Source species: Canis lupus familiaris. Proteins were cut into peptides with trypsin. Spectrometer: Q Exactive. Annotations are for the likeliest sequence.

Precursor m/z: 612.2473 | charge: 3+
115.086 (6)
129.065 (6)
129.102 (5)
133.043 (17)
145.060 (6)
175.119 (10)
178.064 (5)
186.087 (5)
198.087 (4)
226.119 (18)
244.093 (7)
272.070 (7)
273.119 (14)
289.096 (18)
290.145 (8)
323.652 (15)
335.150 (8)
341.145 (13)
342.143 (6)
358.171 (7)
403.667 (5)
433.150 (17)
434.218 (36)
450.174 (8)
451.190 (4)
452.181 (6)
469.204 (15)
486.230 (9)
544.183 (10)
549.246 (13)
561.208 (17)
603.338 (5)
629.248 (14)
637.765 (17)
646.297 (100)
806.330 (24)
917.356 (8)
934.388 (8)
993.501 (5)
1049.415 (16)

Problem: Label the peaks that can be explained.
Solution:
m/z 175.119: y1 +R
m/z 335.150: y2 +C[Carbamidomethyl]
m/z 434.218: y3 +V
m/z 549.246: y4 +D
m/z 646.297: y5 +P
m/z 323.652: y5 2+
m/z 806.330: y6 +C[Carbamidomethyl]
m/z 403.667: y6 2+
m/z 934.388: y7 +Q
m/z 1049.415: y8 +D
m/z 637.765: y10 2+ +PQ
m/z 145.060: b2 +SG
m/z 273.119: b3 +Q
m/z 433.150: b4 +C[Carbamidomethyl]
m/z 561.208: b5 +Q
m/z 917.356: y7-NH3
m/z 629.248: y10-NH3 2+
m/z 544.183: b5-NH3
m/z 186.087: internal GQ
m/z 226.119: internal QP
m/z 244.093: internal QD
m/z 289.096: internal QC[Carbamidomethyl]
m/z 341.145: internal PQD
m/z 469.204: internal QPQD
m/z 133.043: immonium C(cam)

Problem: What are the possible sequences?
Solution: SGQC[Carbamidomethyl]QPQDQC[Carbamidomethyl]PDVC[Carbamidomethyl]R (99%)

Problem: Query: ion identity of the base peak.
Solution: The identity of the m/z 646.297 peak is y5: the last 5 residues (PDVCR), charge 1+.

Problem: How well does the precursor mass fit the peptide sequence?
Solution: theoretical_mz=612.2470; error=+0.4 ppm.

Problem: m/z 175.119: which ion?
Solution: The peak at m/z 175.119 is y1: the last residue (R), charge 1+.